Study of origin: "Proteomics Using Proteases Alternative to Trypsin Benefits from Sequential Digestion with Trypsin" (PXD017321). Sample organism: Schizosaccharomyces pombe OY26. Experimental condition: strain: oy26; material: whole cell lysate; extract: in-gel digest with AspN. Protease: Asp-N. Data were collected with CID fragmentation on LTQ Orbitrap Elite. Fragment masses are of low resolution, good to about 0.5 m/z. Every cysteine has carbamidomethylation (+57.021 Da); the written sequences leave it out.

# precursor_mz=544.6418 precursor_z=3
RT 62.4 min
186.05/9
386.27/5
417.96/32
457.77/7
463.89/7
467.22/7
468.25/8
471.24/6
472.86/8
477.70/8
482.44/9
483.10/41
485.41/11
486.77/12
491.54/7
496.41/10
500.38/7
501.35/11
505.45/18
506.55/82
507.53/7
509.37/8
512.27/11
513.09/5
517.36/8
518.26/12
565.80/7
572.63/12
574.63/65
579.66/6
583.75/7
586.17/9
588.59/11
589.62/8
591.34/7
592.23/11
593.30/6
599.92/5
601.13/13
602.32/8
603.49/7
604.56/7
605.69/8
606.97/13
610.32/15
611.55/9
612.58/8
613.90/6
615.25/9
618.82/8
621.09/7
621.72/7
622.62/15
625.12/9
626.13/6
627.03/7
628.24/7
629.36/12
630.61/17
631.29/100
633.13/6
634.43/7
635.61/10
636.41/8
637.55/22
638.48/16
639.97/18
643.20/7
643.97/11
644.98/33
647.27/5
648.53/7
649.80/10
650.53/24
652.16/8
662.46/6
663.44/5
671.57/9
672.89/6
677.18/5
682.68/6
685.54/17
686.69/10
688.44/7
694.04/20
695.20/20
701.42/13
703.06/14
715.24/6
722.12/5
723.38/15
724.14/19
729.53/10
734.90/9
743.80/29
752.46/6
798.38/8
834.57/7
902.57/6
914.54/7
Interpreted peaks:
834.57 → y_7
417.96 → y_7^2
482.44 → y_8^2
574.63 → y_10^2
631.29 → y_11^2
723.38 → y_13^2
483.10 → y_13^3
506.55 → y_14^3
485.41 → b_5
798.38 → b_8
637.55 → b_12^2
694.04 → b_13^2
743.80 → b_14^2
467.22 → b_5-18
468.25 → b_5-17
Possible identities:
1. DAGKLSPEGYRVLVK | 99%
Modified residues: none | Elemental formula: C73H122N20O22 | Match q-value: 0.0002 | Protein: Probable NAD-specific glutamate dehydrogenase (gdh2, Q9USN5) | Protein's organism: Schizosaccharomyces pombe | Observed mass: 1630.904 Da | Residues the ladder does not order: G3-K4, S6-P7, G9-V12